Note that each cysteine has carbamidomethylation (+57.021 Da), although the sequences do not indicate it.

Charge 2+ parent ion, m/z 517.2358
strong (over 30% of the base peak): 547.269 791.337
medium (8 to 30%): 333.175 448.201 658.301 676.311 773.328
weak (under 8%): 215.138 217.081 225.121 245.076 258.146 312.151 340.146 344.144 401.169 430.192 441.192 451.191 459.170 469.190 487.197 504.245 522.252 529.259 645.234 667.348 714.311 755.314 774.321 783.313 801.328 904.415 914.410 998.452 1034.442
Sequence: EIDEVDGEK
Confidence: 99%
Molecular formula: C42H68N10O20 | Bond coverage: 6 of 8 | Observed mass: 1032.457 Da | Order not shown by the fragments: G7-K9
Peak labels: 215.138 = a2; 217.081 = int(DE-CO); 225.121 = b2-H2O; 245.076 = int(DE); 258.146 = y2-H2O; 333.175 = y3; 340.146 = b3-H2O; 344.144 = int(DEV); 430.192 = y4-H2O; 448.201 = y4; 459.170 = int(DEVD); 469.190 = b4-H2O; 487.197 = b4; 529.259 = y5-H2O; 547.269 = y5; 658.301 = y6-H2O; 676.311 = y6; 773.328 = y7-H2O; 791.337 = y7; 904.415 = y8

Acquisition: The protease used was trypsin. Measurements were performed with timsTOF Pro as the instrument.